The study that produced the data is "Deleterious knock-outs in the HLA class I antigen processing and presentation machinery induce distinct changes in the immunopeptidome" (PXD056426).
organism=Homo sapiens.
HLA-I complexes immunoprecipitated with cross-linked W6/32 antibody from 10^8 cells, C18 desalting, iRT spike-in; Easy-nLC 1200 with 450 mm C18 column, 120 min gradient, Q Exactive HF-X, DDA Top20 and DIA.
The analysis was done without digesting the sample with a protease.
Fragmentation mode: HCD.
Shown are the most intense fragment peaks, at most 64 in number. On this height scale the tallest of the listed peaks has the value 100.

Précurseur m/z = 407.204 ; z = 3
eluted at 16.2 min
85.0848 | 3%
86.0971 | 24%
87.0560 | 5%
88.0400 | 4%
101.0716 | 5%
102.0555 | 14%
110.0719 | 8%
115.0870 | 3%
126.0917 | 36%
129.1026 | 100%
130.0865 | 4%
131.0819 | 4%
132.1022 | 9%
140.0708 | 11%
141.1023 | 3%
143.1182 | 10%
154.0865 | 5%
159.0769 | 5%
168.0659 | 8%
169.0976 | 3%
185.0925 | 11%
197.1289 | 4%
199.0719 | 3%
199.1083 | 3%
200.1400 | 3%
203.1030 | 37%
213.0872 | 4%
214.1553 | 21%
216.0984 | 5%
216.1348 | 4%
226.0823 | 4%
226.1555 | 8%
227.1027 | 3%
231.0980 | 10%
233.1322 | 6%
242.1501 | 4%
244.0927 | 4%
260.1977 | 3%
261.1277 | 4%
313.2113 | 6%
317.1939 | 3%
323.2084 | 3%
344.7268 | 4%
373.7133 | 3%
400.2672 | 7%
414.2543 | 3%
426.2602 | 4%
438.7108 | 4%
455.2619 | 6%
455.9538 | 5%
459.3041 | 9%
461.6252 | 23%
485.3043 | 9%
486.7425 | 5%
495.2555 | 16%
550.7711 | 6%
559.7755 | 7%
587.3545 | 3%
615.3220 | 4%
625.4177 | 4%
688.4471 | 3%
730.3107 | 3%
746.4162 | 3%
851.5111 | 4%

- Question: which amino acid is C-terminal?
  L/I, that is, leucine or isoleucine.

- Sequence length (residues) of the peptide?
  Length: 10 residues.

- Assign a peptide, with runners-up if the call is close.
  TENEERNSKL
Confidence in the match: 99%
Not ruled out: n/a

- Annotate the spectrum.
  imm L/I 86.0971, imm N 87.0560, imm E 102.0555, y1 132.1022, a2 203.1030, b2-H2O 213.0872, b2 231.0980, y2 260.1977, y6^2 373.7133, y8-NH3^2 486.7425, y8^2 495.2555, y9-H2O^2 550.7711, y9^2 559.7755, y6 746.4162

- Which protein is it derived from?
  Mitochondrial nucleoid-associated protein 1 (MTNAP1, Q9BSJ5), residues 72 to 81.